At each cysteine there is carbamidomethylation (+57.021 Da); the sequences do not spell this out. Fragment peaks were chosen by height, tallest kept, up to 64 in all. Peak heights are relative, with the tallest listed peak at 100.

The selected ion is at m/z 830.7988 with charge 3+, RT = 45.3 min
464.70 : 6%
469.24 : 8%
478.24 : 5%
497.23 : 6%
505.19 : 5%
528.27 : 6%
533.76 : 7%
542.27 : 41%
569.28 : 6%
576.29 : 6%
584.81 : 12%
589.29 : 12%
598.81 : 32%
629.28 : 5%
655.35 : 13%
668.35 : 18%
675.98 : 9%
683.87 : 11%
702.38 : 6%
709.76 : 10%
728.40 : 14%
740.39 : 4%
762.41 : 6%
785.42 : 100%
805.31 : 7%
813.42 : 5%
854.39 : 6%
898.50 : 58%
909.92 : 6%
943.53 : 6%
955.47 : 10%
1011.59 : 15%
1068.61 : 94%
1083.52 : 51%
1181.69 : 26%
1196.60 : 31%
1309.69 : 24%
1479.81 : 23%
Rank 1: LGHNFVGTEQILLGLIGE[-18.0106]GTGIAAK
Certainty: 20%
Alternative assignments: LGHNFVGTEQILLGLIGEGT[-18.0106]GIAAK - 15%
These differ only in where the modification sits.
Measured neutral mass: 2489.375 Da
Assignments (top candidate): 728.40: y(8), 785.42: y(9), 898.50: y(10), 1011.59: y(11), 1068.61: y(12), 1181.69: y(13), 569.28: b(5), 668.35: b(6), 955.47: b(9), 478.24: b(9)++, 1083.52: b(10), 542.27: b(10)++, 1196.60: b(11), 598.81: b(11)++, 1309.69: b(12), 655.35: b(12)++, 1479.81: b(14), 740.39: b(14)++, 469.24: b(9)-H2O++, 533.76: b(10)-NH3++

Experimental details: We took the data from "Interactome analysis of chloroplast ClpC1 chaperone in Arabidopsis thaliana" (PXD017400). Species of origin: Arabidopsis thaliana. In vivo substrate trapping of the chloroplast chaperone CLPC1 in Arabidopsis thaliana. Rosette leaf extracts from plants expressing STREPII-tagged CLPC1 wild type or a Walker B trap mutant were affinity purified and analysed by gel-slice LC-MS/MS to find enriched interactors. Sample conditions: material: rosette leaf, StrepTactin affinity eluate. Protease: trypsin. The mass spectrometer used for acquisition was Q Exactive.